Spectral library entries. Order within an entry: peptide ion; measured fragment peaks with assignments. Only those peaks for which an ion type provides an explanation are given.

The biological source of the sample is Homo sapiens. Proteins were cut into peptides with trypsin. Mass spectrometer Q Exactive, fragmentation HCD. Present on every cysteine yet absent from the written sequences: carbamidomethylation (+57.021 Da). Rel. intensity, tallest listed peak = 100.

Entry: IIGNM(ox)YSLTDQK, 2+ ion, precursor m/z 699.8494
199.180 | 100 <a2>; 1108.518 | 33 <y10-CH4SO>; 147.112 | 29 <y1>; 136.075 | 28 <imm Y>; 1172.500 | 27 <y10>; 129.102 | 27 <y1-H2O>; 227.173 | 20 <b2>; 258.143 | 20 <y2-NH3>
275.170 | 20 <y2>; 691.359 | 18 <y6>; 491.242 | 17 <y4>; 101.071 | 16 <imm Q>; 854.413 | 13 <y7>; 390.197 | 13 <y3>; 257.161 | 12 <y2-H2O>; 130.086 | 12 <y1-NH3>
171.112 | 11 <IG internal>; 319.104 | 10 <GNM(ox) internal>; 604.324 | 9 <y5>; 104.053 | 7 <imm M>
Est. probability: 99%